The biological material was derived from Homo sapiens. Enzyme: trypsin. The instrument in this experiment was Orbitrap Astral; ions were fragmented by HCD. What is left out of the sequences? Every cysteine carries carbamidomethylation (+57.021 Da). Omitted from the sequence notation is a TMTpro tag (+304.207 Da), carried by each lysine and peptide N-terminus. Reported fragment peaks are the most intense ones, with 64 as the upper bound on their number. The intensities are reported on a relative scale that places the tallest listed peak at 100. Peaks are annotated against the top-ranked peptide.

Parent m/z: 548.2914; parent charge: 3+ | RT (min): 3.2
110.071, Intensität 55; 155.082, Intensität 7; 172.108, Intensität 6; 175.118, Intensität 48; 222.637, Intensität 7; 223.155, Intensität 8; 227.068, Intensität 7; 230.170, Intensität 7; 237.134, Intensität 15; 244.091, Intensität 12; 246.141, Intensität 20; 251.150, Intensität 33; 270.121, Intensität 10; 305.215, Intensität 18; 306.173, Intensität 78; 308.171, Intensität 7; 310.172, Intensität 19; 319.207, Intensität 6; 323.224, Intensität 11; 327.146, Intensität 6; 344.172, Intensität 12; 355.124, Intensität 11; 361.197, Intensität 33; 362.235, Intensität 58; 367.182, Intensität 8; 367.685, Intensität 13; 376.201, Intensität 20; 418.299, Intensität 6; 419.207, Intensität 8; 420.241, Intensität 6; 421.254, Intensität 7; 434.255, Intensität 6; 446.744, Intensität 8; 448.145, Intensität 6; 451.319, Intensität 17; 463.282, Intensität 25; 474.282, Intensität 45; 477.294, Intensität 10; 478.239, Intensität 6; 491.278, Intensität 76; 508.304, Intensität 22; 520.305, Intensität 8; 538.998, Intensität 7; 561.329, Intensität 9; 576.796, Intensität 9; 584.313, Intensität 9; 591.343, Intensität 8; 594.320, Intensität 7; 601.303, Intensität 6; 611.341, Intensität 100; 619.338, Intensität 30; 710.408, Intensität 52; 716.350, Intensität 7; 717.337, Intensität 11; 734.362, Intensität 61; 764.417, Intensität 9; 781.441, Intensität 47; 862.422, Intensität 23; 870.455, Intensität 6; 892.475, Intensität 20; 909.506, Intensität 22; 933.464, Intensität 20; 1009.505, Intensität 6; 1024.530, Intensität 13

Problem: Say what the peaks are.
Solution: 611.341 = y4+; 306.173 = y4++; 491.278 = b2+; 734.362 = b4+; 362.235 = b1+; 110.071 = imm(H); 710.408 = y5+; 175.118 = y1+; 781.441 = y6+; 474.282 = y3+; 251.150 = internal-HL; 361.197 = y2+; 619.338 = b3+; 463.282 = a2+; 862.422 = b5+; 909.506 = y7+; 892.475 = y7-NH3+; 933.464 = b6+; 305.215 = intact tag; 237.134 = internal-VH; 1024.530 = y8+; 344.172 = y2-NH3+; 244.091 = internal-QD; 717.337 = b4-NH3+; 764.417 = y6-NH3+; 576.796 = y9++; 223.155 = internal-HL-CO; 446.744 = y7-NH3++; 591.343 = a3+; 421.254 = internal-AVHL; 308.171 = internal-AVH; 716.350 = b4-H2O+

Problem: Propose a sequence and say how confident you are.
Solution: GEQDQAVHLWR
Probability: 99%
Next best: none close

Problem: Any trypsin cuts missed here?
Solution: Count: 0.

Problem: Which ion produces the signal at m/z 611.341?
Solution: m/z 611.341 is labelled y4+, which refers to the last 4 residues (HLWR), charge 1+.

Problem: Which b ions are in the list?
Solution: b1, b2, b3, b4, b5 and b6.

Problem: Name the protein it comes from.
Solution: Protein NipSnap homolog 1 (NIPSNAP1, Q9BPW8), residues 117 to 127; it is shared, with other genes numbering 1.